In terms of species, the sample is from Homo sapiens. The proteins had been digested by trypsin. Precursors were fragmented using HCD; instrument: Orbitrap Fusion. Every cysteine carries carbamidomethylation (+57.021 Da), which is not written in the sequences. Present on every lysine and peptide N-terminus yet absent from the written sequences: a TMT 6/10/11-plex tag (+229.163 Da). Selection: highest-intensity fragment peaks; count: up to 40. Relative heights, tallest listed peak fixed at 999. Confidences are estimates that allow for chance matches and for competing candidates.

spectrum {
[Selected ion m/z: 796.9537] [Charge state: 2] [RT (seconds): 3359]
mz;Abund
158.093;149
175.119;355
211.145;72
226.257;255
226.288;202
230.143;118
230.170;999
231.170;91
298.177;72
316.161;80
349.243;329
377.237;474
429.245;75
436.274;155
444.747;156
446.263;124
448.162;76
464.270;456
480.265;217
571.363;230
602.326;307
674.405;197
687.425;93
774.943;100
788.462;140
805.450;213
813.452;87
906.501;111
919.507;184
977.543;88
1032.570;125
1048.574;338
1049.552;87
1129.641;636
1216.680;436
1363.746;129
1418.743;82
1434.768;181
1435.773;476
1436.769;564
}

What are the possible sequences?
{"FSPLMTAAVLGTR": "very high"}

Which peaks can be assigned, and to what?
y(1)-NH3 158.093
y(1) 175.119
internal PL 211.145
tag ion 230.170
internal SPL 298.177
y(3)-NH3 316.161
a(1) 349.243
b(1) 377.237
y(4)-NH3 429.245
a(2) 436.274
b(2)-H2O 446.263
b(2) 464.270
b(4) 674.405
y(7) 687.425
y(8) 788.462
b(5) 805.450
b(6) 906.501
y(9) 919.507
b(7) 977.543
y(10) 1032.570
b(8) 1048.574
y(11) 1129.641
y(12) 1216.680

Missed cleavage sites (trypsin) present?
It has none.